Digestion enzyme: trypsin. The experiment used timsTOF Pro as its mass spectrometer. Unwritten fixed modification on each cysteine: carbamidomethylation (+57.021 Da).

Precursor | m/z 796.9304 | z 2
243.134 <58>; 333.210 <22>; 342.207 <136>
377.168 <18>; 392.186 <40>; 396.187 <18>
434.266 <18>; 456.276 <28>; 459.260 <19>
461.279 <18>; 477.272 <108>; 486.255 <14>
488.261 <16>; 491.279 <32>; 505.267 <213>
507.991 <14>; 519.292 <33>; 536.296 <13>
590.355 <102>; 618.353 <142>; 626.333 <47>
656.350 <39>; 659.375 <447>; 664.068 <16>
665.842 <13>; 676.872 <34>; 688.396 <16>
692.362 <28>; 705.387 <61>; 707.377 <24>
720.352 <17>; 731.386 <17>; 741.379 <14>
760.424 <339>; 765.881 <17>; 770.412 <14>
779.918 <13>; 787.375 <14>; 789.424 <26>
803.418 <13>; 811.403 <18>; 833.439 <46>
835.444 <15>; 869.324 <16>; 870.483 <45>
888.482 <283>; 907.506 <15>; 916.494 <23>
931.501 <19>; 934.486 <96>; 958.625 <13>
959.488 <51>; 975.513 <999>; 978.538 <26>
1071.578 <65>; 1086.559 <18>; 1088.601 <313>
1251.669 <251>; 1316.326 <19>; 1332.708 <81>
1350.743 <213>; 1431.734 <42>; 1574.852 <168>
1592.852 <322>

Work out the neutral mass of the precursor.
Take the m/z, subtract 1.00728, multiply what remains by 2, and you get 1591.846 Da.

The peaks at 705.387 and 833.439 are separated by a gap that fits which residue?
The observed gap, 128.052, agrees with the residue mass of glutamine (Q), 128.059.

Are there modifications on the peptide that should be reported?
Yes, as follows: deamidation on Q2.

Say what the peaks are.
333.210  y3 +SVK
434.266  y4 +T
491.279  y5 +G
659.375  y7 +PA
760.424  y8 +T
888.482  y9 +Q
975.513  y10 +S
488.261  y10++
1088.601  y11 +I
1251.669  y12 +Y
626.333  y12++
1350.743  y13 +V
243.134  b2 +LQ[Deamidated]
342.207  b3 +V
505.267  b4 +Y
618.353  b5 +I
705.387  b6 +S
833.439  b7 +Q
934.486  b8 +T
870.483  y9-H2O
1071.578  y11-NH3
536.296  y11-NH3++
1332.708  y13-H2O
731.386  y14-H2O++
916.494  b8-H2O
477.272  a4
590.355  a5
1592.852  precursor
392.186  internal-Q[Deamidated]VY

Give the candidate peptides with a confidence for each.
LQ[Deamidated]VYISQTPAGTSVK - probable, 95%

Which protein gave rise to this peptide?
Lipase (L915_09899, W2GS81), residues 284 to 298; number of other genes with the same peptide: 3.

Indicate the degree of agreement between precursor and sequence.
Calculation gives m/z 796.9301, hence an error of +0.3 ppm.

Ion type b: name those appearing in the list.
b2, b3, b4, b5, b6, b7 and b8.

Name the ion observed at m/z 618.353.
At m/z 618.353: b5, corresponding to the first 5 residues (LQVYI), charge 1+.